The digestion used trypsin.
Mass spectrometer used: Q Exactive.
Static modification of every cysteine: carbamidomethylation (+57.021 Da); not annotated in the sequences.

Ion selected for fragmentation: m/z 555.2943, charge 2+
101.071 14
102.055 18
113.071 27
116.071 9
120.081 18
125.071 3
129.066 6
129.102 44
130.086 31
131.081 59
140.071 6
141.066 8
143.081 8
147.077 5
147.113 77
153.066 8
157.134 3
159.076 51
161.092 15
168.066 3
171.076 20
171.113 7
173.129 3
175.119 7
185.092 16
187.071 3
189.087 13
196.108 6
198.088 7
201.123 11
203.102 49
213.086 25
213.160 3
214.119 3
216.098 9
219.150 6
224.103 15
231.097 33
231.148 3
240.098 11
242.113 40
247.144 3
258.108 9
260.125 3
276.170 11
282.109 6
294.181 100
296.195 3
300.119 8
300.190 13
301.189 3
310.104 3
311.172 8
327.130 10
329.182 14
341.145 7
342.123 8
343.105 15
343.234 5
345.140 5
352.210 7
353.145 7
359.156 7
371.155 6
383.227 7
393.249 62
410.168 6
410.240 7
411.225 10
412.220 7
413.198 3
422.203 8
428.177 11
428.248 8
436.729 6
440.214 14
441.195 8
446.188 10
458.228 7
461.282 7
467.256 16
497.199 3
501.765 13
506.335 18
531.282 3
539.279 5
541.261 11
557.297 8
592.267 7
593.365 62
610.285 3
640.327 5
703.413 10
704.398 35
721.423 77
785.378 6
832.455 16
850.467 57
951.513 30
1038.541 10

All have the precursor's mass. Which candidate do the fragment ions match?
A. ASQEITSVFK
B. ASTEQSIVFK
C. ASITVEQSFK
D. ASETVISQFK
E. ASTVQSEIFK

B, that is, ASTEQSIVFK. The matched b and y ions number 6 for A, 11 for B, 5 for C, 6 for D and 7 for E.

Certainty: 99%
Peak labels:
147.113,y1
294.181,y2
393.249,y3
506.335,y4
593.365,y5
721.423,y6
850.467,y7
951.513,y8
1038.541,y9
159.076,b2
260.125,b3
129.102,y1-H2O
130.086,y1-NH3
276.170,y2-H2O
703.413,y6-H2O
704.398,y6-NH3
352.210,y6-H2O++
832.455,y7-H2O
467.256,y8-H2O++
141.066,b2-H2O
242.113,b3-H2O
371.155,b4-H2O
131.081,a2
161.092,internal ST-CO
171.076,internal ST-H2O
173.129,internal SI-CO
189.087,internal ST
198.088,internal QS-H2O
201.123,internal SI
203.102,internal TE-CO
213.086,internal TE-H2O
213.160,internal IV
216.098,internal QS
219.150,internal VF-CO
231.097,internal TE
240.098,internal EQ-H2O
247.144,internal VF
258.108,internal EQ
300.190,internal SIV
311.172,internal QSI-H2O
327.130,internal EQS-H2O
329.182,internal QSI
341.145,internal TEQ-H2O
345.140,internal EQS
359.156,internal TEQ
428.248,internal QSIV
446.188,internal STEQ
101.071,immonium Q
102.055,immonium E
120.081,immonium F